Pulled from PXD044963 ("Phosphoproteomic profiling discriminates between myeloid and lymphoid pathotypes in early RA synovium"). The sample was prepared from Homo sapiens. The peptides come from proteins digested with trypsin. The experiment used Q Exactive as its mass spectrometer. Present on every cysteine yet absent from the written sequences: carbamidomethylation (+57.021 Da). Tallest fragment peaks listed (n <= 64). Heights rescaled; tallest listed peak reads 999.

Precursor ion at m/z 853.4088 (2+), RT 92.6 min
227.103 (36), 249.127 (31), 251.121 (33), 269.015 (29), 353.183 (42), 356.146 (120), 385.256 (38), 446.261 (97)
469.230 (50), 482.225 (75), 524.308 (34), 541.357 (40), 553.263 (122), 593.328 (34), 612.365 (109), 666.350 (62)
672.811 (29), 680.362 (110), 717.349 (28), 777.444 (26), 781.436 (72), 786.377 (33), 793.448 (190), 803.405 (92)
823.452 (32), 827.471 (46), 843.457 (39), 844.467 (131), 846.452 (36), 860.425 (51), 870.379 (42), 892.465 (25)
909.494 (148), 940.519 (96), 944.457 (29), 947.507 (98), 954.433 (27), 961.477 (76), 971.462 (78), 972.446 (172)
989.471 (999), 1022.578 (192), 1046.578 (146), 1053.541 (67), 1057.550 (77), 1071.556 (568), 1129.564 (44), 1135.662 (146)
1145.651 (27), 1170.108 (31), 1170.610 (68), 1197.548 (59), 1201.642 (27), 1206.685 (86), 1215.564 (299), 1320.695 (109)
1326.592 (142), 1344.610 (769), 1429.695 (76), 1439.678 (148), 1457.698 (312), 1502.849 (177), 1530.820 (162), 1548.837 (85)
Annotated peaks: [(227.103, "internal EP"), (249.127, "y2"), (356.146, "internal EPE"), (469.230, "internal PEEL"), (672.811, "b12 2+"), (717.349, "y6"), (786.377, "b7-NH3"), (803.405, "b7"), (860.425, "b8"), (961.477, "a9"), (971.462, "b9-H2O"), (972.446, "b9-NH3"), (989.471, "b9"), (1197.548, "b11-H2O"), (1215.564, "b11"), (1326.592, "b12-H2O"), (1344.610, "b12"), (1429.695, "a13"), (1439.678, "b13-H2O"), (1457.698, "b13")]
Hits:
* KLNFNGEGEPEELMV	0.90
Monoisotopic mass: 1704.8029 Da
Error: +0.1 ppm
Share of listed intensity explained: 48%
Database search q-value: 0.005
Species: Homo sapiens
Neutral mass: 1704.803 Da
Specificity: one end was not made by the enzyme